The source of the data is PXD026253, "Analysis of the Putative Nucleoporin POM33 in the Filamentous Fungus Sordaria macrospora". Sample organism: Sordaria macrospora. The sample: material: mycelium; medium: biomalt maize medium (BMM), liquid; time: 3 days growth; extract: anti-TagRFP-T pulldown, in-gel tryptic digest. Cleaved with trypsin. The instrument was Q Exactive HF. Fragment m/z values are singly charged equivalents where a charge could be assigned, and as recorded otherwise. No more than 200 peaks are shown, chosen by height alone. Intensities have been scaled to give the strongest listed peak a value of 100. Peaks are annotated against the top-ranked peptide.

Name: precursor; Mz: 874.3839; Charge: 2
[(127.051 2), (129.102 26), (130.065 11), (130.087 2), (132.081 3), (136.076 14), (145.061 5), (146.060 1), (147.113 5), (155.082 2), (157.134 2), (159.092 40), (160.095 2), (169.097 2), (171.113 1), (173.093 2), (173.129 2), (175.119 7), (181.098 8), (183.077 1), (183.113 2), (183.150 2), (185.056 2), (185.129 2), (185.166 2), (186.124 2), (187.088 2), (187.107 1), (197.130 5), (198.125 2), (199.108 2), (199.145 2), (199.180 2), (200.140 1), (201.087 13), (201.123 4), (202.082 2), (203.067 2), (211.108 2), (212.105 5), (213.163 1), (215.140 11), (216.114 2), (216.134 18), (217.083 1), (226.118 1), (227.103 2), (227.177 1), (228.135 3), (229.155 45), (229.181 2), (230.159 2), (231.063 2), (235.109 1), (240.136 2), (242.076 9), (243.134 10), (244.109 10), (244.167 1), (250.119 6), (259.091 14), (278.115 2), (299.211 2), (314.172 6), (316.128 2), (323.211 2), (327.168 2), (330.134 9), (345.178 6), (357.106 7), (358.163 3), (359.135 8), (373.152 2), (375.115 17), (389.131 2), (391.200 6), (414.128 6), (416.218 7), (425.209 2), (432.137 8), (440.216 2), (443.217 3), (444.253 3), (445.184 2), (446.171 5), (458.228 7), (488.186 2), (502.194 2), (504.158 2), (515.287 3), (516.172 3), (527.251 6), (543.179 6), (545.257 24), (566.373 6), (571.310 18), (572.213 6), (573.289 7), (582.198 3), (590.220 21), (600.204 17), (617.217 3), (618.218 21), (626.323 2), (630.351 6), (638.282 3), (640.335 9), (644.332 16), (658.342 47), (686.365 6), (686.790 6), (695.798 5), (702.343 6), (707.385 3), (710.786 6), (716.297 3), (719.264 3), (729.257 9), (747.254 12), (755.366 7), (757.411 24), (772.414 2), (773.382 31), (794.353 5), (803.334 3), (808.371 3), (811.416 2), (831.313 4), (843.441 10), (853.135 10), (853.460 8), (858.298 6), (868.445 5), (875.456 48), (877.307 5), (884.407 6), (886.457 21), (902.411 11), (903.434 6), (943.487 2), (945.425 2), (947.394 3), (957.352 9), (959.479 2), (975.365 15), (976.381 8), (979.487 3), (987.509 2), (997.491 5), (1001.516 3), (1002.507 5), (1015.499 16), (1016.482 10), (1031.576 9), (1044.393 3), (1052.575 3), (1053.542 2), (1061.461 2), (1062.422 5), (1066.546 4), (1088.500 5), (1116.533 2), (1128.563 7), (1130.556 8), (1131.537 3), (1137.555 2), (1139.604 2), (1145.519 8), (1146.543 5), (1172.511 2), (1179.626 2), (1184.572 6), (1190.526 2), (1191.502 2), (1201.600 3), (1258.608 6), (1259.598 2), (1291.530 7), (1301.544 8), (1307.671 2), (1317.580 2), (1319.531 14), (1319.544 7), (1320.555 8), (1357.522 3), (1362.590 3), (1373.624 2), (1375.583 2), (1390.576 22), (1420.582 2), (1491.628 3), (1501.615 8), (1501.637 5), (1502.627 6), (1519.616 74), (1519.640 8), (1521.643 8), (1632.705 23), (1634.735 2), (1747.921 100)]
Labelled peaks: 229.155 [y2 +LP] | 686.365 [y6] | 1001.516 [y9 +EVS] | 1130.556 [y10 +E] | 145.061 [b2 +GS] | 375.115 [b4 +DD] | 432.137 [b5 +G] | 618.218 [b6 +W] | 747.254 [b7 +E] | 975.365 [b9 +EV] | 1319.544 [b12 +SKE] | 1390.576 [b13 +A] | 695.798 [b13(2+)] | 1519.616 [b14 +E] | 1632.705 [b15 +L] | 127.051 [b2-H2O] | 242.076 [b3-H2O] | 357.106 [b4-H2O] | 414.128 [b5-H2O] | 600.204 [b6-H2O] | 729.257 [b7-H2O] | 858.298 [b8-H2O] | 957.352 [b9-H2O] | 1044.393 [b10-H2O] | 1301.544 [b12-H2O] | 686.790 [b13-H2O(2+)] | 1501.615 [b14-H2O] | 590.220 [a6] | 719.264 [a7] | 1362.590 [a13] | 1491.628 [a14] | 314.172 [int AEL] | 327.168 [int SKE-H2O] | 345.178 [int SKE] | 358.163 [int EEV] | 359.135 [int DGW] | 373.152 [int GWE] | 416.218 [int SKEA] | 443.217 [int EAEL] | 458.228 [int KEAE] | 502.194 [int GWEE] | 159.092 [immonium W] | 160.095 [immonium W iso1] | 230.159 [y2 iso1] | 1320.555 [b12 iso1] | 1502.627 [b14-H2O iso1]
Suggested sequence: GSDDGWEEVSKEAELP, secure
Modifications: none; Monoisotopic mass: 1746.7584 Da; Error: -3.0 ppm; Bond coverage: 11 of 15; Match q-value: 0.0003; Protein: Dihydroxyacetone kinase (SMACR_02626, A0A8S9A4M4); Neutral mass: 1746.753 Da; Order not shown by the fragments: G1-S2, E8-V9, K11-E12